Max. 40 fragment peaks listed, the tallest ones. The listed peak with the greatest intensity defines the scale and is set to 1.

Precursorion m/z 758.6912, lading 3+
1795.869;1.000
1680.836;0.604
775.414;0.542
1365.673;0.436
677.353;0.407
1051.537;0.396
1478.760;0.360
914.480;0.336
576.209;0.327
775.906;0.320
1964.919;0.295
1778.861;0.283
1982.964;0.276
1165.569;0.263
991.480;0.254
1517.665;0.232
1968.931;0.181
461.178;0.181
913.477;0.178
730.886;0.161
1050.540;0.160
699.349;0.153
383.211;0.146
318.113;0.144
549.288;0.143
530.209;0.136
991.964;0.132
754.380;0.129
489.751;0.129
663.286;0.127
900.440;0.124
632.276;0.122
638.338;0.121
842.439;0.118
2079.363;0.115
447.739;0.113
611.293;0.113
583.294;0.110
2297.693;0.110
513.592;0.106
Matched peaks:
383.21: y(3) +AHR
677.35: y(5) +FF
913.48: y(7) +HV
1050.54: y(8) +H
1165.57: y(9) +D
583.29: y(9)++
1365.67: y(11) +TV
1478.76: y(12) +L
775.41: y(13)++ +A
1680.84: y(14) +M
1795.87: y(15) +D
991.48: y(16)++ +W
730.89: y(12)-H2O++
1778.86: y(15)-NH3
1964.92: y(16)-NH3
461.18: b(3)-H2O
576.21: b(4)-H2O
318.11: int(DMA)
Candidate peptides: {"EYWDMALTVDHHVFFAHR": "99%"}
Modified residues: none
Formula: C106H144N28O27S
Mass error: +1.8 ppm
From protein: Calicin (Ccin, Q8CDE2)
Location: 26-43
Organism: Mus musculus
Measured neutral mass: 2273.052 Da
Order taken from the database: E1-Y2, T8-V9, H12-V13, A16-R18

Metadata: The sample material stems from Mus musculus. Sample details: material: sperm from caudal epididymis; time: 8 weeks old; multiplexed genotypes: Tmem232 knockout and wild type. The sample was digested using trypsin. Mass spectrometer used: timsTOF Pro. Multiply charged fragments may be listed at their singly charged m/z, since the data were charge-deconvoluted.